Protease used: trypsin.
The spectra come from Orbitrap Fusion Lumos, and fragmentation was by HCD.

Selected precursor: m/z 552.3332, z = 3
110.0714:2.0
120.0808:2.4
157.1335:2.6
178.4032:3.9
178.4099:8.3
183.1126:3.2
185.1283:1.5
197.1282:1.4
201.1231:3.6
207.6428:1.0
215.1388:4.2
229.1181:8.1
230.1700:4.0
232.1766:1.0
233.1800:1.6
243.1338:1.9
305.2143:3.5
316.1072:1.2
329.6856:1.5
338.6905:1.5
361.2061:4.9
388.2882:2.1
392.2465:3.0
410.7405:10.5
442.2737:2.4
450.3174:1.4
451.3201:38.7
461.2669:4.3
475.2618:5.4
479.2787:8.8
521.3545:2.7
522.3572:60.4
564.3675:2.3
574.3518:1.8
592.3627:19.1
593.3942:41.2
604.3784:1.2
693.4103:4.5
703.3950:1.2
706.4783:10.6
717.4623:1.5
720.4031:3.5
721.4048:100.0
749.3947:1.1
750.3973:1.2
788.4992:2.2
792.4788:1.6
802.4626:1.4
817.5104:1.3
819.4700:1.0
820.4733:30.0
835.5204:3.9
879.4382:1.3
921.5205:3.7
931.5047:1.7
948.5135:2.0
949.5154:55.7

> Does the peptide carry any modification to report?
Reportable modification: yes; a TMTpro tag on the N-terminus and a TMTpro tag on K10.

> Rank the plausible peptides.
(tmtpro)-SSLEVELAAK(tmtpro) (confidence 0.99)

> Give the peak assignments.
internal-LA-CO 157.1335
internal-SL-H2O 183.1126
internal-LA 185.1283
internal-SL 201.1231
internal-LE-CO 215.1388
internal-EV 229.1181
internal-LE 243.1338
intact tag 305.2143
b1+ 392.2465
y1+ 451.3201
b2-H2O+ 461.2669
b2+ 479.2787
y2+ 522.3572
a3+ 564.3675
b3-H2O+ 574.3518
b3+ 592.3627
y3+ 593.3942
a4+ 693.4103
b4-H2O+ 703.3950
y4+ 706.4783
b4+ 721.4048
a5+ 792.4788
b5-H2O+ 802.4626
y5-H2O+ 817.5104
b5+ 820.4733
y5+ 835.5204
a6+ 921.5205
b6-H2O+ 931.5047
b6+ 949.5154